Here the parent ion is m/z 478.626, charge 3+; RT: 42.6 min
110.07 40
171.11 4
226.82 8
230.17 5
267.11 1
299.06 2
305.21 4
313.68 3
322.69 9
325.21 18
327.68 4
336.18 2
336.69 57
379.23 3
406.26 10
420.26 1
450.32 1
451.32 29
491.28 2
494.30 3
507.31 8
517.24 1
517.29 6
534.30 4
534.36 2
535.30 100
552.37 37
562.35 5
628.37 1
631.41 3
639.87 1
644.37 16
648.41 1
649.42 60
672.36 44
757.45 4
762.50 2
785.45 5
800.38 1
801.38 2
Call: [TMTpro]-TEHLPTK[TMTpro] (confident, 99%)
Modifications: a TMTpro tag on the N-terminus and a TMTpro tag on K7 | Neutral mass: 1432.856 Da | Order not fixed by the main ion series: none
Annotation:
451.32  y1
552.37  y2
649.42  y3
325.21  y3++
762.50  y4
406.26  b1
535.30  b2
672.36  b3
336.69  b3++
785.45  b4
534.36  y2-H2O
631.41  y3-H2O
517.29  b2-H2O
327.68  b3-H2O++
507.31  a2
644.37  a3
757.45  a4
267.11  internal EH
110.07  immonium H
305.21  whole tag

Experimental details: Protease for the digest: trypsin. Data were collected on Orbitrap Fusion Lumos.